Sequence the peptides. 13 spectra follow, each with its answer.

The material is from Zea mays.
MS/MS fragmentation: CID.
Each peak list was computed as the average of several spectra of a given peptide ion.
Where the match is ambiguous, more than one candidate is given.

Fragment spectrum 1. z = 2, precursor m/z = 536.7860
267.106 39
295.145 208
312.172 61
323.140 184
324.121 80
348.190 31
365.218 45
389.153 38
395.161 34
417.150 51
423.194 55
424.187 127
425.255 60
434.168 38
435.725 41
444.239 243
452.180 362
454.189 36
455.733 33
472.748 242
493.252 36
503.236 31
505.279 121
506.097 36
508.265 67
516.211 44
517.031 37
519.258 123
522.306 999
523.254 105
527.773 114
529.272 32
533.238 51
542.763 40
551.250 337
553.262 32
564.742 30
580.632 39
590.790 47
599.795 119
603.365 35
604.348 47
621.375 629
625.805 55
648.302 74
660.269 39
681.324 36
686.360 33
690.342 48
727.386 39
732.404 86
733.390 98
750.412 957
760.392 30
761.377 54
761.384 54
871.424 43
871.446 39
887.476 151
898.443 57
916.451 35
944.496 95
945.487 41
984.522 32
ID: GAGHEVPLHR - 0.99
Matched intensity: 81% | Cleavages seen: 9 of 9 | Order not fixed by the main ion series: none
Peak assignments: HE internal (267.106), y2-NH3+ (295.145), y2+ (312.172), b4+ (323.140), GHE internal (324.121), AGHE internal (395.161), GHEV internal (423.194), a5+ (424.187), y3+ (425.255), b5-H2O+ (434.168), y7-NH3++ (435.725), y7++ (444.239), b5+ (452.180), y8++ (472.748), y4-NH3+ (505.279), y9++ (508.265), y4+ (522.306), a6+ (523.254), p-H2O++ (527.773), b6-H2O+ (533.238), b6+ (551.250), y5-NH3+ (604.348), y5+ (621.375), b7+ (648.302), y6-H2O+ (732.404), y6-NH3+ (733.390), y6+ (750.412), b8+ (761.384), y7+ (887.476), b9+ (898.443), y8+ (944.496), y8+ iso1 (945.487)

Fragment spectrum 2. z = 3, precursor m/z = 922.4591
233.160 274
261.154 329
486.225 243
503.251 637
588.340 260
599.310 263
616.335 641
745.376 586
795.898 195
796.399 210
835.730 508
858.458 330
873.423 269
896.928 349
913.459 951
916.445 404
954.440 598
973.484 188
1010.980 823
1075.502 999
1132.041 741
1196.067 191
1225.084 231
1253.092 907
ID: FLGGQLELDSDGYVETKPGSTHTSVK - 0.90
Matched intensity: 98% | Cleavages seen: 10 of 25 | Order not fixed by the main ion series: S10-D11, G12-K17, P18-K26
Peak assignments: a2+ (233.160), b2+ (261.154), b5-NH3+ (486.225), b5+ (503.251), a6+ (588.340), b6-NH3+ (599.310), b6+ (616.335), b7+ (745.376), y15++ (795.898), y15++ iso1 (796.399), y24+++ (835.730), b8+ (858.458), y25+++ (873.423), y17++ (896.928), y9+ (913.459), p-H2O+++ (916.445), y18++ (954.440), b9+ (973.484), y19++ (1010.980), y20++ (1075.502), y21++ (1132.041), y22++ (1196.067), y24++ (1253.092)

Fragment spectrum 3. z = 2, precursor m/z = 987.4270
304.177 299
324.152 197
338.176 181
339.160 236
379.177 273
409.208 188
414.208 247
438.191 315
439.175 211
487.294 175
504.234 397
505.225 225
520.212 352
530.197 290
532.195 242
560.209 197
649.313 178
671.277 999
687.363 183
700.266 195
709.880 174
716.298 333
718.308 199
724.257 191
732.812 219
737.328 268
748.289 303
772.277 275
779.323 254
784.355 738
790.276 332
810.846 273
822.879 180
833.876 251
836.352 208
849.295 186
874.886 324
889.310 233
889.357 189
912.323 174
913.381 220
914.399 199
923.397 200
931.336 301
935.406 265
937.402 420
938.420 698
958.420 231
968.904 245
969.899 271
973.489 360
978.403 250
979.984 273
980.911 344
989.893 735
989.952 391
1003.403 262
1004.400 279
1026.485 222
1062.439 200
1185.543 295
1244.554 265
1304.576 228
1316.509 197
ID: EGVDMEEGTLEIGM[+15.9949]EYR - 0.90
Matched intensity: 22% | Cleavages seen: 7 of 16 | Order not fixed by the main ion series: E1-M5, G8-T9, G13-E15, Y16-R17
Peak assignments: y2+ (338.176), y8-NH3++ (505.225), b5+ (532.195), y5+ (671.277), b7-H2O+ (772.277), y6+ (784.355), b7+ (790.276), y14-NH3++ (836.352), y7+ (913.381), y16-NH3++ (914.399), p-H2O++ (978.403), y8+ (1026.485)

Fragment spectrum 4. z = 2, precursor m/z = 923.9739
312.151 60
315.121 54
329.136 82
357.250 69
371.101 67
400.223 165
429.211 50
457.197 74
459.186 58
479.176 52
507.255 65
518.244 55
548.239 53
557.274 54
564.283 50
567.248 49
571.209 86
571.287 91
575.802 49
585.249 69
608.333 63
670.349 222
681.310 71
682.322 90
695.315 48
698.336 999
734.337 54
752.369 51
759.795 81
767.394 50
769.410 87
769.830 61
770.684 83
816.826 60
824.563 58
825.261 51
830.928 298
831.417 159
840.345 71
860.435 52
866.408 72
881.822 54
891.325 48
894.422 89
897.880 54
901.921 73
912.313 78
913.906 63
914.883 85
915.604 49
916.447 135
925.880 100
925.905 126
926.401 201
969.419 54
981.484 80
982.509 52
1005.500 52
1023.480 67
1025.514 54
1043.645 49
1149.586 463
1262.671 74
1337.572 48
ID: GAAAADQLPAPDVGAAAPGAR - 0.90
Matched intensity: 43% | Cleavages seen: 7 of 20 | Order not fixed by the main ion series: G1-D6, P9-A10, P11-D12, G14-A17, P18-R21
Peak assignments: PDV internal (312.151), ADQ internal (315.121), AAAD internal (329.136), y4+ (400.223), b6+ (457.197), y12-NH3++ (518.244), b7-H2O+ (567.248), b7+ (585.249), y8+ (670.349), b8-NH3+ (681.310), b8+ (698.336), y9-NH3+ (752.369), y9+ (769.410), b10+ (866.408), y11+ (981.484), y13+ (1149.586), y14+ (1262.671)

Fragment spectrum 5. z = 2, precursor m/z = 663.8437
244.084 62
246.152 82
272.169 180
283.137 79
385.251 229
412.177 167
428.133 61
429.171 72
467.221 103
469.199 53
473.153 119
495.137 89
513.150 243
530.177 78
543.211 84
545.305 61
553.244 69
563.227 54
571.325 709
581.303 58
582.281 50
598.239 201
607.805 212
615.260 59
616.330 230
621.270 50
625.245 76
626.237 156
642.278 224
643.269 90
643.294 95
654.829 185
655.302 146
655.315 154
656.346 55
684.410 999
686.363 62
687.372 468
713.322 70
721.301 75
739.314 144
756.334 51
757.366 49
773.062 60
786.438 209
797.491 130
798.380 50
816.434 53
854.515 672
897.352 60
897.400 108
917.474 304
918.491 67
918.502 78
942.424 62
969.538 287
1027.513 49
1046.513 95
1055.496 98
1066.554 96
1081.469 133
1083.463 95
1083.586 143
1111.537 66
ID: GGENDGLLWLPR - 0.99
Matched intensity: 54% | Cleavages seen: 8 of 11 | Order not fixed by the main ion series: G1-E3, P11-R12
Peak assignments: b3+ (244.084), y2+ (272.169), y3+ (385.251), b5+ (473.153), b6-NH3+ (513.150), b6+ (530.177), y4+ (571.325), a7+ (615.260), b7-H2O+ (625.245), b7-NH3+ (626.237), b7+ (643.269), p-H2O++ (654.829), p-NH3++ (655.315), y5+ (684.410), b8-NH3+ (739.314), b8+ (756.334), y6+ (797.491), y7+ (854.515), b9+ (942.424), y8+ (969.538), a10+ (1027.513), b10+ (1055.496), y9-NH3+ (1066.554), y9+ (1083.586)

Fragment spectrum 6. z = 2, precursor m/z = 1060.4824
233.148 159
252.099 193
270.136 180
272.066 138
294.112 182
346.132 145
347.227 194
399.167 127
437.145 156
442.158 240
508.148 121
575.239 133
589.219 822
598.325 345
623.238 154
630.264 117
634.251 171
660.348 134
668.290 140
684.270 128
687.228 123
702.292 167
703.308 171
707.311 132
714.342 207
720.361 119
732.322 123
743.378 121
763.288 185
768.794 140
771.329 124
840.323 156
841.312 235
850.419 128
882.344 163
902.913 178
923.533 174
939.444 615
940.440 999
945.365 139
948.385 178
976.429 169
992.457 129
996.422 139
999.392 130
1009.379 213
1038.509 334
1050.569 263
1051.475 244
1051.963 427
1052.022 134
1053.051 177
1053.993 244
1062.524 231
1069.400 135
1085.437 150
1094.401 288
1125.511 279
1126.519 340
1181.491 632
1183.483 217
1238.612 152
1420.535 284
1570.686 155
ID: EC[+57.0215]FLTC[+57.0215]ALWPEDHNISK - 0.90
Matched intensity: 27% | Cleavages seen: 7 of 16 | Order not fixed by the main ion series: E1-F3, T5-A7, P10-D12, H13-N14, I15-K17
Peak assignments: b2-H2O+ (272.066), y3+ (347.227), b3+ (437.145), y5+ (598.325), b7+ (882.344), y8+ (939.444), p-H2O++ (1051.475), p-NH3++ (1051.963), y9+ (1125.511), y9+ iso1 (1126.519), b9+ (1181.491), y10+ (1238.612), y13+ (1570.686)

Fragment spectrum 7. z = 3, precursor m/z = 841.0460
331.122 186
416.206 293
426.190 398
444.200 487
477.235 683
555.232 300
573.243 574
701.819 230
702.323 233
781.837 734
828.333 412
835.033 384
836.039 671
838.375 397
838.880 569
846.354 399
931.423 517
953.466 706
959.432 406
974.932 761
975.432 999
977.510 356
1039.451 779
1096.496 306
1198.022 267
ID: GADSLESWLC[+57.0215]MNGFPATSIHGDR - 0.90
Matched intensity: 87% | Cleavages seen: 8 of 22 | Order not fixed by the main ion series: G1-S4, M11-F14, P15-R23
Peak assignments: b4+ (331.122), a5+ (416.206), b5-H2O+ (426.190), b5+ (444.200), y9++ (477.235), b6-H2O+ (555.232), b6+ (573.243), y13++ (701.819), y13++ iso1 (702.323), y14++ (781.837), b8-H2O+ (828.333), p-H2O+++ (835.033), y15++ (838.375), y15++ iso1 (838.880), b8+ (846.354), y16++ (931.423), y9+ (953.466), b9+ (959.432), y17++ (974.932), y17++ iso1 (975.432), y18++ (1039.451)

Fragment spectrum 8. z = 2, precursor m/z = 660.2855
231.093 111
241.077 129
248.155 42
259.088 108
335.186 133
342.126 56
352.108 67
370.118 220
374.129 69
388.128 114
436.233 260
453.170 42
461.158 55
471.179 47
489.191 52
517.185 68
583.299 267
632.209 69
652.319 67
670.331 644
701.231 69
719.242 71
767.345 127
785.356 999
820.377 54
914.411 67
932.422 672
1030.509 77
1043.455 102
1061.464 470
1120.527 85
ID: EEEFDSFTSTK - 0.99
Matched intensity: 88% | Cleavages seen: 8 of 10 | Order not fixed by the main ion series: T10-K11
Peak assignments: a2+ (231.093), b2-H2O+ (241.077), y2+ (248.155), b2+ (259.088), y3+ (335.186), b3-H2O+ (370.118), b3+ (388.128), y4+ (436.233), b4-H2O+ (517.185), y5+ (583.299), b5-H2O+ (632.209), y6-H2O+ (652.319), y6+ (670.331), b6-H2O+ (719.242), y7-H2O+ (767.345), y7+ (785.356), y8-H2O+ (914.411), y8+ (932.422), y9-H2O+ (1043.455), y9+ (1061.464)

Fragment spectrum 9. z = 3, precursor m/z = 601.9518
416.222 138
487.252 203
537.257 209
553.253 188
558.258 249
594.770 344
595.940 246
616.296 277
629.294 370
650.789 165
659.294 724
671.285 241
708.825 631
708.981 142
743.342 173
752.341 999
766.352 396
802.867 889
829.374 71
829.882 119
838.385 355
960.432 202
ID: GAATSVEDLGHHAGYYR - 0.99
Matched intensity: 90% | Cleavages seen: 11 of 16 | Order not fixed by the main ion series: G1-A2, G10-H11, G14-R17
Peak assignments: b6+ (487.252), y9++ (537.257), y4+ (558.258), y10++ (594.770), p-H2O+++ (595.940), b7+ (616.296), y5+ (629.294), y11-NH3++ (650.789), y11++ (659.294), y12++ (708.825), y13-H2O++ (743.342), y13++ (752.341), y6+ (766.352), y14++ (802.867), y15-H2O++ (829.374), y15-NH3++ (829.882), y15++ (838.385), y8+ (960.432)

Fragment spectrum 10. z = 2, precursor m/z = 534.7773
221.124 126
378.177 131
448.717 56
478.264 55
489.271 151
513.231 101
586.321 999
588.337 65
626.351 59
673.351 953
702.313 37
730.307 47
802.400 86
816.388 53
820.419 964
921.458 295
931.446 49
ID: FTFSPSGGLR - 0.99
Matched intensity: 88% | Cleavages seen: 5 of 9 | Order not fixed by the main ion series: S6-R10
Peak assignments: a2+ (221.124), b3-H2O+ (378.177), y5+ (489.271), y6+ (586.321), y7+ (673.351), y8-H2O+ (802.400), y8+ (820.419), y9+ (921.458)

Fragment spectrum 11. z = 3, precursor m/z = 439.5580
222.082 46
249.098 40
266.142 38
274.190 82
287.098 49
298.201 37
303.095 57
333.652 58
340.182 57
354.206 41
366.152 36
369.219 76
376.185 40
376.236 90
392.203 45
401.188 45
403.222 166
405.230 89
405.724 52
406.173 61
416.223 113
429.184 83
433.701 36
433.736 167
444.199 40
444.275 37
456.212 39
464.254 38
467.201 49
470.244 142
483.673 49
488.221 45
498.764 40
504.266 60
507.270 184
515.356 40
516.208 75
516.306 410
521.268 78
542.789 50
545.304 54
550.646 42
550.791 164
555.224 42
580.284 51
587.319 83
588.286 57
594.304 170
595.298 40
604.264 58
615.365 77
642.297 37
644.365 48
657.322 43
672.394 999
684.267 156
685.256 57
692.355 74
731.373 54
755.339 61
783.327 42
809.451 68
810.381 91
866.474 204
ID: ESSFGHGVLEVR - 0.99
Matched intensity: 54% | Cleavages seen: 10 of 11 | Order not fixed by the main ion series: V11-R12
Peak assignments: y2+ (274.190), y3+ (403.222), y7++ (405.230), SFGH internal (429.184), y8++ (433.736), y9-NH3++ (498.764), y9++ (507.270), y4+ (516.306), y10++ (550.791), y11++ (594.304), y5+ (615.365), y6+ (672.394), b7-H2O+ (684.267), b8-H2O+ (783.327), y7+ (809.451), y8+ (866.474)

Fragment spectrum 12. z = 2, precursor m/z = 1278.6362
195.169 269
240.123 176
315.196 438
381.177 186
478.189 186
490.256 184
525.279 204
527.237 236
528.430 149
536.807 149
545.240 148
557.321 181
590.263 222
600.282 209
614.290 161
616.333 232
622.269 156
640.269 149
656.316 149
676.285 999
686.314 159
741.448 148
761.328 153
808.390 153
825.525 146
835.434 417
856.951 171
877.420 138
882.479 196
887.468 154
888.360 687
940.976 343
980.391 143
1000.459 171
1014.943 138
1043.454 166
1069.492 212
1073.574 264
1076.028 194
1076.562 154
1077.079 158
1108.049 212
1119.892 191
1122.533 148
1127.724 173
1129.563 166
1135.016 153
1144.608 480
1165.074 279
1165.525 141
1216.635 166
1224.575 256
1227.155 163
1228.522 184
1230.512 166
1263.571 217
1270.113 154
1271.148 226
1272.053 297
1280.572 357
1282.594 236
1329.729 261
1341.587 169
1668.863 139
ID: EVASGTMPDPGWIAASGSTALEIPAK - 0.90
Matched intensity: 34% | Cleavages seen: 10 of 25 | Order not fixed by the main ion series: E1-T6, P8-D9, P10-W12, S16-T19, A20-L21, E22-I23, P24-K26
Peak assignments: y3+ (315.196), PGWIA internal (525.279), b6-H2O+ (527.237), b6+ (545.240), y5+ (557.321), b7+ (676.285), y7+ (741.448), b9+ (888.360), y19++ (940.976), y11+ (1073.574), y12+ (1144.608), b12+ (1228.522), p-NH3++ (1270.113), b13+ (1341.587), y17+ (1668.863)

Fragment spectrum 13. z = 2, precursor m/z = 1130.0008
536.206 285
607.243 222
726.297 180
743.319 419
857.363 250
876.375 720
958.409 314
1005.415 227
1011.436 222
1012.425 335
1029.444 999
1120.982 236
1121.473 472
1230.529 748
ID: GAENSGQVNTAPQEPTAANC[+57.0215]DK - 0.90
Matched intensity: 100% | Cleavages seen: 8 of 21 | Order not fixed by the main ion series: G1-V8, P12-Q13, P15-A17, N19-K22
Peak assignments: y4+ (536.206), y5+ (607.243), b8-NH3+ (726.297), b8+ (743.319), b9+ (857.363), y8+ (876.375), b10+ (958.409), y9+ (1005.415), b11-H2O+ (1011.436), b11-NH3+ (1012.425), b11+ (1029.444), p-H2O++ (1120.982), p-NH3++ (1121.473), y11+ (1230.529)